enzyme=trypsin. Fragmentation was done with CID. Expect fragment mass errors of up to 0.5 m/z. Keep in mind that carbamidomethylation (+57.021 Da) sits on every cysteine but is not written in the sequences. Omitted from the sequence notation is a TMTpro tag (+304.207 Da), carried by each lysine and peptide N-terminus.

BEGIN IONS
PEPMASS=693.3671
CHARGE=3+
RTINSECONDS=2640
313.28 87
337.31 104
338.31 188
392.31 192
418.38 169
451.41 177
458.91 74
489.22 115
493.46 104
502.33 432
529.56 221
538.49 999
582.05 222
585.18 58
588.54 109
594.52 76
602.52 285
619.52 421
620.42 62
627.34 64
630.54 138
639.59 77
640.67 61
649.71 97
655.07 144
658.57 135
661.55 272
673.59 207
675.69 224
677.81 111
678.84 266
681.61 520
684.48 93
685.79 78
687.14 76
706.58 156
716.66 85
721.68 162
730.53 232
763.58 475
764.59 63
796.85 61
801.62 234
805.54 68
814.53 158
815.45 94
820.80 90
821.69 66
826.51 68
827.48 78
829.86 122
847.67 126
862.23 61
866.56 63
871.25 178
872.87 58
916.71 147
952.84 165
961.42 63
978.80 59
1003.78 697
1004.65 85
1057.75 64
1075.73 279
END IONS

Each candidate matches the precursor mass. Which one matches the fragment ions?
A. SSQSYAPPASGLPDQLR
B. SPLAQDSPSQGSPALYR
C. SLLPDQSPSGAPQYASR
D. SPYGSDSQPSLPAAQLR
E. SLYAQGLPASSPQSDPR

B.

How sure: 99%
Fragment assignments:
y10^2+ 538.49
b7 1003.78
y7 763.58
b7^2+ 502.33
y5 619.52
b3 602.52
y10 1075.73
b5 801.62
y11^2+ 582.05
y10-H2O^2+ 529.56
b4 673.59
b1 392.31
y2 338.31
b15^2+ 871.25
y3 451.41
b16^2+ 952.84
b12-H2O^2+ 721.68
b14^2+ 814.53
y6 706.58
b6 916.71
b10^2+ 658.57
b10-H2O^2+ 649.71
b7 iso1 1004.65
y12^2+ 639.59
b9^2+ 594.52
b11^2+ 687.14
b14-H2O^2+ 805.54
y10-H2O 1057.75
y7 iso1 764.59
y5 iso1 620.42
b15-H2O^2+ 862.23
y9 978.80